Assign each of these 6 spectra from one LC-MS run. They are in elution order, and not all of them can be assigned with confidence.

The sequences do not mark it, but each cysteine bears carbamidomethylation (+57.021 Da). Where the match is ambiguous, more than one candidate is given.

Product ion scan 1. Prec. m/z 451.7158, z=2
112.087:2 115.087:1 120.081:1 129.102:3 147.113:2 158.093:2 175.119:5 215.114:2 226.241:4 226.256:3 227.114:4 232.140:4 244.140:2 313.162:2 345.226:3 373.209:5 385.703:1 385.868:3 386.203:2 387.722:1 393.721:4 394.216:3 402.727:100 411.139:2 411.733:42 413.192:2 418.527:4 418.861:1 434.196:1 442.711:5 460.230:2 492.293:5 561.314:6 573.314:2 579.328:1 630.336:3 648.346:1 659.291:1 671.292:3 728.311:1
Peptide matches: {"SRS[+79.9663]FLGR": 0.99}
PTMs: phosphorylation on S3 | Theoretical neutral mass: 901.4171 Da | Precursor neutral mass: 901.417 Da | Residues the ladder does not order: S1-R2
Annotation: 175.119 y1, 232.140 y2, 345.226 y3, 492.293 y4, 659.291 y5, 244.140 b2, 411.139 b3, 671.292 b5, 728.311 b6, 158.093 y1-NH3, 215.114 y2-NH3, 561.314 y5-H3PO4, 227.114 b2-NH3, 313.162 b3-H3PO4, 460.230 b4-H3PO4, 573.314 b5-H3PO4, 630.336 b6-H3PO4, 402.727 precursor-H3PO4(2+), 442.711 precursor-H2O(2+), 112.087 imm. R-NH3, 120.081 imm. F

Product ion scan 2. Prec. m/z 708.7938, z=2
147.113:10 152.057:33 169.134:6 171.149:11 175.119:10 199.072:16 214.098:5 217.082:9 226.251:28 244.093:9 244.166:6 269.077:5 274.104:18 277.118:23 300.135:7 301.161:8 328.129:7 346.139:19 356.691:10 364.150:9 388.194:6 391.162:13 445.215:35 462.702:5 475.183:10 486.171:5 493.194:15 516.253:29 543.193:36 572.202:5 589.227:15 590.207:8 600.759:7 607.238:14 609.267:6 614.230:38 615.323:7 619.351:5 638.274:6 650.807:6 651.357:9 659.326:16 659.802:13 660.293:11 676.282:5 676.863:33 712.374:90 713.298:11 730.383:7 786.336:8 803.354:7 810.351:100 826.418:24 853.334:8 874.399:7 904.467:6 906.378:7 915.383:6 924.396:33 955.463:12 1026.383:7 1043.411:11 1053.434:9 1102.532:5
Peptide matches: {"ESFENPVAGSGS[+79.9663]R": 0.90, "ESFENPVAGS[+79.9663]GSR": 0.10}
Too few site-determining ions to place the modification firmly.
PTMs: phosphorylation on S12 | Theoretical neutral mass: 1415.5718 Da | Precursor neutral mass: 1415.573 Da | Residues the ladder does not order: E1-S2, S10-S12
Annotation (first sequence): 175.119 y1, 486.171 y4, 543.193 y5, 614.230 y6, 713.298 y7, 810.351 y8, 924.396 y9, 462.702 y9(2+), 1053.434 y10, 600.759 y11(2+), 217.082 b2, 364.150 b3, 493.194 b4, 607.238 b5, 803.354 b7, 874.399 b8, 301.161 y3-H3PO4, 388.194 y4-H3PO4, 445.215 y5-H3PO4, 516.253 y6-H3PO4, 615.323 y7-H3PO4, 712.374 y8-H3PO4, 356.691 y8-H3PO4(2+), 826.418 y9-H3PO4, 906.378 y9-H2O, 955.463 y10-H3PO4, 1102.532 y11-H3PO4, 199.072 b2-H2O, 346.139 b3-H2O, 475.183 b4-H2O, 589.227 b5-H2O, 590.207 b5-NH3, 786.336 b7-NH3, 659.802 precursor-H3PO4(2+), 244.093 internal EN, 277.118 internal FE, 391.162 internal FEN

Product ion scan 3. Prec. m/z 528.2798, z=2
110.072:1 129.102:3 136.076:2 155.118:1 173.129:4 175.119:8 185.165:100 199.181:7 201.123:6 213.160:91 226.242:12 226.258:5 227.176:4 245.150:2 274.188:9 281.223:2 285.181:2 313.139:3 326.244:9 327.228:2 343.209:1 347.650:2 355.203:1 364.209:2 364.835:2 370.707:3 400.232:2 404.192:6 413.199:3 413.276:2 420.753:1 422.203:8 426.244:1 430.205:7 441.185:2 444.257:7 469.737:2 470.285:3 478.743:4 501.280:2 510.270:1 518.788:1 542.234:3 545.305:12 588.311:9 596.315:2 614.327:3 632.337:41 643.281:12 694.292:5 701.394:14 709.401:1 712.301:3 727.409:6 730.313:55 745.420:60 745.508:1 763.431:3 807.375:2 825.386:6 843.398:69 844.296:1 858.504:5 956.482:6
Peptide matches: {"VLLSTTS[+79.9663]VR": 0.98}
PTMs: phosphorylation on S7 | Theoretical neutral mass: 1054.5424 Da | Precursor neutral mass: 1054.545 Da | Residues the ladder does not order: none
Annotation: 175.119 y1, 274.188 y2, 441.185 y3, 542.234 y4, 643.281 y5, 730.313 y6, 843.398 y7, 422.203 y7(2+), 956.482 y8, 478.743 y8(2+), 213.160 b2, 326.244 b3, 413.276 b4, 343.209 y3-H3PO4, 444.257 y4-H3PO4, 545.305 y5-H3PO4, 313.139 y5-H2O(2+), 632.337 y6-H3PO4, 712.301 y6-H2O, 745.420 y7-H3PO4, 825.386 y7-H2O, 413.199 y7-H2O(2+), 858.504 y8-H3PO4, 469.737 y8-H2O(2+), 185.165 a2, 173.129 internal LS-CO, 199.181 internal LL-CO, 201.123 internal LS, 227.176 internal LL

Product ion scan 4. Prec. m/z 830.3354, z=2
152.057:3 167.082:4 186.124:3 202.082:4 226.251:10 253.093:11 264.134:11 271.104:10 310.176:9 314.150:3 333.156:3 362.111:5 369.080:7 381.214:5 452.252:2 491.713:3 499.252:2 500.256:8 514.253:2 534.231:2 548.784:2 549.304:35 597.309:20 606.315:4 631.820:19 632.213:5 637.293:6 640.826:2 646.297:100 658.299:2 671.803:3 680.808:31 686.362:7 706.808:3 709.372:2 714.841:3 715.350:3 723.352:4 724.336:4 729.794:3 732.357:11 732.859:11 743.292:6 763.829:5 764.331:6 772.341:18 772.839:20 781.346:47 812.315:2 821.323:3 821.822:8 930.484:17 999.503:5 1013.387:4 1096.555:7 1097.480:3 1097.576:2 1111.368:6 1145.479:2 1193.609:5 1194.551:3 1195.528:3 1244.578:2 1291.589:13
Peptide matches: {"NSS[+79.9663]PPS[+79.9663]PFHPAAYK": 0.99}
PTMs: phosphorylation on S3 and phosphorylation on S6 | Theoretical neutral mass: 1658.6531 Da | Precursor neutral mass: 1658.656 Da | Residues the ladder does not order: N1-S2, P7-F8, Y13-K14
Annotation: 310.176 y2, 381.214 y3, 452.252 y4, 549.304 y5, 686.362 y6, 930.484 y8, 1097.480 y9, 1291.589 y11, 646.297 y11(2+), 729.794 y12(2+), 202.082 b2, 369.080 b3, 1111.368 b9, 999.503 y9-H3PO4, 500.256 y9-H3PO4(2+), 1096.555 y10-H3PO4, 548.784 y10-H3PO4(2+), 1193.609 y11-H3PO4, 597.309 y11-H3PO4(2+), 637.293 y11-H2O(2+), 680.808 y12-H3PO4(2+), 271.104 b3-H3PO4, 632.213 b6-H3PO4, 1013.387 b9-H3PO4, 781.346 precursor-H3PO4(2+), 821.323 precursor-H2O(2+), 821.822 precursor-NH3(2+), 362.111 internal S[+79.9663]PP, 743.292 internal PPS[+79.9663]PFH

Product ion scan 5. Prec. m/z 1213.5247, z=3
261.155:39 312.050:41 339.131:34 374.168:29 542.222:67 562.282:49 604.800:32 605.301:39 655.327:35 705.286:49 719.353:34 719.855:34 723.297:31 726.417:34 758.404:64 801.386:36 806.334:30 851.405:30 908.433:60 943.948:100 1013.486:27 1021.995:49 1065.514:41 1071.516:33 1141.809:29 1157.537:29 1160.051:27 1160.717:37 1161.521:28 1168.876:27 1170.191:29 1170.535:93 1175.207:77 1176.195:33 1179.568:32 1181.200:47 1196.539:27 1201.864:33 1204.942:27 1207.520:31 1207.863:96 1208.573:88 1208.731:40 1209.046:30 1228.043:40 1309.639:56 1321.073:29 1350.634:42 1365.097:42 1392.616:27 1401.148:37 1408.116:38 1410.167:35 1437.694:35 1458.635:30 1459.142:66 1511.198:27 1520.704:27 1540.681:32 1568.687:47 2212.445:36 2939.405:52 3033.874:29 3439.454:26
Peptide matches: {"ESGTQGYTSSWS[+79.9663]SASGVANTYQTPHSEPVATENK": 0.45, "ESGTQGYTSSWSS[+79.9663]ASGVANTYQTPHSEPVATENK": 0.40}
Too few site-determining ions to place the modification firmly.
Precursor neutral mass: 3637.552 Da
Annotation (first sequence): 261.155 y2, 562.282 y5, 758.404 y7, 604.800 y11(2+), 1309.639 y12, 655.327 y12(2+), 1437.694 y13, 719.353 y13(2+), 851.405 y15(2+), 908.433 y16(2+), 943.948 y17(2+), 1021.995 y19(2+), 1065.514 y20(2+), 1228.043 y23(2+), 1321.073 y24(2+), 1408.116 y26(2+), 1458.635 y27(2+), 1568.687 y29(2+), 723.297 b7, 1013.486 y19-NH3(2+), 542.222 b6-H2O, 705.286 b7-H2O, 806.334 b8-H2O, 1207.520 precursor-H2O(3+), 1207.863 precursor-NH3(3+), 374.168 internal SGTQ, 605.301 y11(2+)+i, 719.855 y13(2+)+i, 1459.142 y27(2+)+i

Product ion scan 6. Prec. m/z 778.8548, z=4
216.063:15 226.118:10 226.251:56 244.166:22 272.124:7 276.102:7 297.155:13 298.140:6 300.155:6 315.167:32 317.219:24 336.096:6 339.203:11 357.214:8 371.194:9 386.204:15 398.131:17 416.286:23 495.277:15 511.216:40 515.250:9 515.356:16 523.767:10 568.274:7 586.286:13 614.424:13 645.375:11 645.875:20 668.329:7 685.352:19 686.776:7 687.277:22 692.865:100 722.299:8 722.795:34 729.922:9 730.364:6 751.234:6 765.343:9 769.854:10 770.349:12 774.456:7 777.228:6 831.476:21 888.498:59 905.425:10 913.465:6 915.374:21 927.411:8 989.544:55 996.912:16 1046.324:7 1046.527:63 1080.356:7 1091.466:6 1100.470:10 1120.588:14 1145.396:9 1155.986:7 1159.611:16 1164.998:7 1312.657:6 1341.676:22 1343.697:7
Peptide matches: {"NSLAEAVVEGTGDHCCEYMTGGCVVVLGK": 0.99}
PTMs: only the fixed ones | Theoretical neutral mass: 3111.3770 Da | Precursor neutral mass: 3111.390 Da | Residues the ladder does not order: N1-L3, G10-E17, L27-K29
Annotation: 317.219 y3, 416.286 y4, 515.356 y5, 614.424 y6, 774.456 y7, 831.476 y8, 888.498 y9, 989.544 y10, 495.277 y10(2+), 1120.588 y11, 1100.470 y20(2+), 1164.998 y21(2+), 315.167 b3, 386.204 b4, 515.250 b5, 586.286 b6, 685.352 b7, 913.465 b9, 915.374 b17(2+), 996.912 b18(2+), 1091.466 y20-H2O(2+), 1155.986 y21-H2O(2+), 297.155 b3-H2O, 298.140 b3-NH3, 568.274 b6-H2O, 668.329 b7-NH3, 272.124 internal AEA, 300.155 internal EAV, 371.194 internal AEAV

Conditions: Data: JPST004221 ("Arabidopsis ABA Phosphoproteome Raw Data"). The analysed material came from Arabidopsis thaliana. The sample: strain: Col-0; genotype: wild type; material: shoot; treatment: abscisic acid (ABA); dose: 50 µM; time: 90 min; extract: phosphopeptide enrichment (HAMMOC). Digestion of the proteins employed trypsin. Fragmentation by HCD; spectra measured on Q Exactive.